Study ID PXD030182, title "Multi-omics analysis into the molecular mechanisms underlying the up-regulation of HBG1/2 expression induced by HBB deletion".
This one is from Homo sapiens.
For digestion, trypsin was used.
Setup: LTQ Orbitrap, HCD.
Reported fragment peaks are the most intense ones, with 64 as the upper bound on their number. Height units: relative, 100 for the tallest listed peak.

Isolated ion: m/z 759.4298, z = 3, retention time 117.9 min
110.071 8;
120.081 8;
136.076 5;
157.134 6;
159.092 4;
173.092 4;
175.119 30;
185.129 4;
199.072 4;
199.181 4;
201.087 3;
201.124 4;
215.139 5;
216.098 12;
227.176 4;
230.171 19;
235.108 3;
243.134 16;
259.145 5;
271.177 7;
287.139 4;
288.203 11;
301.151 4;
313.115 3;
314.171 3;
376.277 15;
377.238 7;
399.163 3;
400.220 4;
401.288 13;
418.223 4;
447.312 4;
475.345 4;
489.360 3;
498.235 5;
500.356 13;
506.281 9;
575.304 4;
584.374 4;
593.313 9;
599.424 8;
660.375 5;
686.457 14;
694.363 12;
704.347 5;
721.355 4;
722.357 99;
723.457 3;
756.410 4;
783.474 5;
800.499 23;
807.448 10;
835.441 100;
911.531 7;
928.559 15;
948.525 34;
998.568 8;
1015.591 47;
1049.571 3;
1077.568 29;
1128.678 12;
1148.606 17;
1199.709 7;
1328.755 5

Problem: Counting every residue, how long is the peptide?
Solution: A total of 18 residues.

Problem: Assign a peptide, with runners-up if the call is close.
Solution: [TMT6plex]-FESEILEAISQNSVVIIR (almost certain)

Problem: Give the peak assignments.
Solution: {"immonium F": 120.081, "int. AI-CO": 157.134, "int. EA-CO": 173.092, "y1": 175.119, "int. AI": 185.129, "int. IL-CO": 199.181, "int. EA": 201.087, "int. IS": 201.124, "int. EI-CO": 215.139, "int. SQ": 216.098, "int. IL": 227.176, "intact tag": 230.171, "int. EI": 243.134, "y2-NH3": 271.177, "y2": 288.203, "int. NSV": 301.151, "int. LEA": 314.171, "b1": 377.238, "int. AISQ": 400.220, "y3": 401.288, "y4": 500.356, "b2": 506.281, "b3-H2O": 575.304, "b3": 593.313, "y5": 599.424, "y6": 686.457, "a4": 694.363, "b4-H2O": 704.347, "b4": 722.357, "y7-NH3": 783.474, "y7": 800.499, "a5": 807.448, "b5": 835.441, "y8-NH3": 911.531, "y8": 928.559, "b6": 948.525, "y9-NH3": 998.568, "y9": 1015.591, "a7": 1049.571, "b7": 1077.568, "y10": 1128.678, "b8": 1148.606, "y11": 1199.709, "y12": 1328.755}